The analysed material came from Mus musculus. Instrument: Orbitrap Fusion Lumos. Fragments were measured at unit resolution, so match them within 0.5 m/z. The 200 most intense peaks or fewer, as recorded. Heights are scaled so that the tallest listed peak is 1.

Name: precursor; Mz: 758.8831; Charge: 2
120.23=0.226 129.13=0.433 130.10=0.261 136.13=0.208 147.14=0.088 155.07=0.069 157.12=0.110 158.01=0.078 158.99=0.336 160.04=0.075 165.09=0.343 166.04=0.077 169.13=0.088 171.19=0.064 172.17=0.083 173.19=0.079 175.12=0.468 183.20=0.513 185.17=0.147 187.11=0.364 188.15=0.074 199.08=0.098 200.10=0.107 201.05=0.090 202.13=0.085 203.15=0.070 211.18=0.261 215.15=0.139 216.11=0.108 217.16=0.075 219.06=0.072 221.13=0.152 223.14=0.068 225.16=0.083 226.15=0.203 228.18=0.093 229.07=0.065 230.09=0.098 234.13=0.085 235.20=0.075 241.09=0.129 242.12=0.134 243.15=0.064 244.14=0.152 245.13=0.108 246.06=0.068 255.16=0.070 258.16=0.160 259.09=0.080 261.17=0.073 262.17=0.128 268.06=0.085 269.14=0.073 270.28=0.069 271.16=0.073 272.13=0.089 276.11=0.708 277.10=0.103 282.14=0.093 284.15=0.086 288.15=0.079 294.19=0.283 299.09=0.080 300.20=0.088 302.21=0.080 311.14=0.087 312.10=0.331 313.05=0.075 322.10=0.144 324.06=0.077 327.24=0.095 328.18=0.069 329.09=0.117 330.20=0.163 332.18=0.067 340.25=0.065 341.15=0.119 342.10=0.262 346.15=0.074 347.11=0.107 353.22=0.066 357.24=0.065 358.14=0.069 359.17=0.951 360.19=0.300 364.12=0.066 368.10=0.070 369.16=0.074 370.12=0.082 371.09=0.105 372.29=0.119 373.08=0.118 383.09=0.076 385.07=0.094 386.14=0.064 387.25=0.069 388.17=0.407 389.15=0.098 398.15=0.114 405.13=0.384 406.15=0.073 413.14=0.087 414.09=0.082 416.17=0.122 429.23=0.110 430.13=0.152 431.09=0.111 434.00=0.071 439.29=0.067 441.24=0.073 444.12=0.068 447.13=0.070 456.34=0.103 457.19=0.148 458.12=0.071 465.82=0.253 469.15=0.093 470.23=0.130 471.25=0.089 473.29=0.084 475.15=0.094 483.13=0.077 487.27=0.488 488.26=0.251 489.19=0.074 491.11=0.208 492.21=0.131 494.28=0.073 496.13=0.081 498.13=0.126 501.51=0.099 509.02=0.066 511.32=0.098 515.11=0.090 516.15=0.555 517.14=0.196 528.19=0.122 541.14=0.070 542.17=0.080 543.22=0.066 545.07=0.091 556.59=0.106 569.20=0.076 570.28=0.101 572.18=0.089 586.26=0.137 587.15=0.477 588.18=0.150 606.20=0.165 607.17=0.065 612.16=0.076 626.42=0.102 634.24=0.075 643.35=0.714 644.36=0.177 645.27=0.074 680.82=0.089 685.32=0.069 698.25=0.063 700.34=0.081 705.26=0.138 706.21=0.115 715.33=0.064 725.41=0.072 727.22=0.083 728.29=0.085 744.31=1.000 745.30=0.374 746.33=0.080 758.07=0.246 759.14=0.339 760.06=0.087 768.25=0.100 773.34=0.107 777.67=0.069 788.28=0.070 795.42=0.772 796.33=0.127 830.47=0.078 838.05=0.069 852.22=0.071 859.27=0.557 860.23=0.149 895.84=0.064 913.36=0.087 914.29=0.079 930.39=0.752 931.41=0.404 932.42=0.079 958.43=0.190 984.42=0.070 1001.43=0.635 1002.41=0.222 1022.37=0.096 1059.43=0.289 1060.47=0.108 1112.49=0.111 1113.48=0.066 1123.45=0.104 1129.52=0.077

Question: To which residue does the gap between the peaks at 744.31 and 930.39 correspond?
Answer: Observed 186.08, residue mass 186.08, matched to tryptophan (W).

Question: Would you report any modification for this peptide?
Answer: Yes; ammonia loss on the N-terminus.

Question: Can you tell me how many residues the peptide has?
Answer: Residue count: 13.

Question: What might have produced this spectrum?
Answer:
- (-17.03)-QEFQAWTGVKPSR (prob. 0.99)

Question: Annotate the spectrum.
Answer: y1-H2O 157.12 | imm. W 158.99 | y1 175.12 | b2 241.09 | y2-H2O 244.14 | y2 262.17 | y3-H2O 341.15 | y3-NH3 342.10 | y3 359.17 | b3-H2O 370.12 | b3-NH3 371.09 | b3 388.17 | b3 iso1 389.15 | y4-NH3 470.23 | y4 487.27 | b4-H2O 498.13 | b4 516.15 | b4 iso1 517.14 | b5-H2O 569.20 | b5-NH3 570.28 | y5 586.26 | b5 587.15 | b5 iso1 588.18 | y6 643.35 | y6 iso1 644.36 | y7 744.31 | y7 iso1 745.30 | b6 773.34 | b8-H2O 913.36 | y8 930.39 | y9 1001.43 | y9 iso1 1002.41 | y10 1129.52

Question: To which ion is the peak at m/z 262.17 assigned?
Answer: The ion observed at m/z 262.17 is y2. It represents the last 2 residues (SR), charge 1+.

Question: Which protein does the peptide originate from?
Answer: MAP6 domain-containing protein 1 (Map6d1, Q14BB9), residues 128 to 140.